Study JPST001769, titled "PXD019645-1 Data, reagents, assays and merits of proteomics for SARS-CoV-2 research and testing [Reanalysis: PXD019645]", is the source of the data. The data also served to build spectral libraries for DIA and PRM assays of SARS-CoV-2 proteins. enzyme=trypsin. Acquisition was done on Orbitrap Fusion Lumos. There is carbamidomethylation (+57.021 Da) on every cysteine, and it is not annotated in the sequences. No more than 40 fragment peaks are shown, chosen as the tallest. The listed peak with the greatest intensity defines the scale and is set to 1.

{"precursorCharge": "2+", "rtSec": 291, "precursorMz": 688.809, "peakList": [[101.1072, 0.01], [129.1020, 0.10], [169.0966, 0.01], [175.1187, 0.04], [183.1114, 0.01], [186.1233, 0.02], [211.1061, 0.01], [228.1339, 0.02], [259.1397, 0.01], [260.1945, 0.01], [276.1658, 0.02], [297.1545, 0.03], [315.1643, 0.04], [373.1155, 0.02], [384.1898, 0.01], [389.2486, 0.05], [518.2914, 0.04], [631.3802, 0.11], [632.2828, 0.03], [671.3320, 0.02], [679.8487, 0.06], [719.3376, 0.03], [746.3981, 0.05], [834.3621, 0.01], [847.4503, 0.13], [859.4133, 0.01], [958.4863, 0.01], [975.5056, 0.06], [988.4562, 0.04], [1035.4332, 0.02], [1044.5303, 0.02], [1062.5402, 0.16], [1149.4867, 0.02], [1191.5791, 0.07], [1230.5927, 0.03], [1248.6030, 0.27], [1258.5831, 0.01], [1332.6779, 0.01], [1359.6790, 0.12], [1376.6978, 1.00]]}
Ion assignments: 101.11 = imm(K), 129.10 = y1-H2O, 211.11 = b2-NH3, 228.13 = b2, 260.19 = y2, 719.34 = y6, 834.36 = y7, 1035.43 = y10, 1149.49 = y11
Proposed peptides:
1) LNNGGSDSPCDLK - 90%
Modifications: only the fixed ones
Chemical formula: C54H89N17O23S
Calculated monoisotopic mass: 1375.6038 Da
Matched intensity: 9%
Bonds covered: 5 of 12
Neutral mass: 1375.603 Da